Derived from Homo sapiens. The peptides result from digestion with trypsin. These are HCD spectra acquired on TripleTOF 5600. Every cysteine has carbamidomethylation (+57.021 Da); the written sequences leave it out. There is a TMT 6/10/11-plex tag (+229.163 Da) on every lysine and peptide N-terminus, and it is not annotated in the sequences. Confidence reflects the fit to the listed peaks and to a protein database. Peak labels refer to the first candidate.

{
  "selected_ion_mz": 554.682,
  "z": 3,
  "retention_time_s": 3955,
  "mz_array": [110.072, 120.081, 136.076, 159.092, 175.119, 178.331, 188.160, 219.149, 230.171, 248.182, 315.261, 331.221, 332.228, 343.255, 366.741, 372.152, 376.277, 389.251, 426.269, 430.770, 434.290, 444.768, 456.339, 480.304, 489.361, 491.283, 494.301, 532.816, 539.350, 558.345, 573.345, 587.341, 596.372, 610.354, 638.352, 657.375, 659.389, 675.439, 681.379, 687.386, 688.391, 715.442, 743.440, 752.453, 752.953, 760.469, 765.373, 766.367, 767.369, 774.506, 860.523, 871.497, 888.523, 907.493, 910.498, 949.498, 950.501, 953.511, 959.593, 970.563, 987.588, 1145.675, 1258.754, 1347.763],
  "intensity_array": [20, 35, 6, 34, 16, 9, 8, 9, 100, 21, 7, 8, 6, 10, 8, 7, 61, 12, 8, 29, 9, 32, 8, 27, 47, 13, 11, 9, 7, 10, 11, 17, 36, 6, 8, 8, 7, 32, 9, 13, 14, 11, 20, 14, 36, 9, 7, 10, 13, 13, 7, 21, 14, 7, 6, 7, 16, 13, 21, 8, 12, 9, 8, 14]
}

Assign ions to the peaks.
| m/z | ion |
|---|---|
| 230.171 | cleaved tag |
| 376.277 | y1 |
| 489.361 | y2 |
| 596.372 | b4-NH3 |
| 120.081 | imm. F |
| 159.092 | imm. W |
| 675.439 | y3 |
| 444.768 | b6(2+) |
| 871.497 | b6-NH3 |
| 959.593 | a7 |
| 743.440 | b5-NH3 |
| 587.341 | b8(2+) |
| 888.523 | b6 |
| 774.506 | y4 |
| 987.588 | b7 |
| 494.301 | b7(2+) |
| 760.469 | b5 |
| 970.563 | b7-NH3 |
| 426.269 | b2-NH3 |
| 539.350 | b3-NH3 |

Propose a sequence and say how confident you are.
GRLGFQVWLK - 0.99

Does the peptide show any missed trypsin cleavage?
No cut occurred after R2, so the count is 1.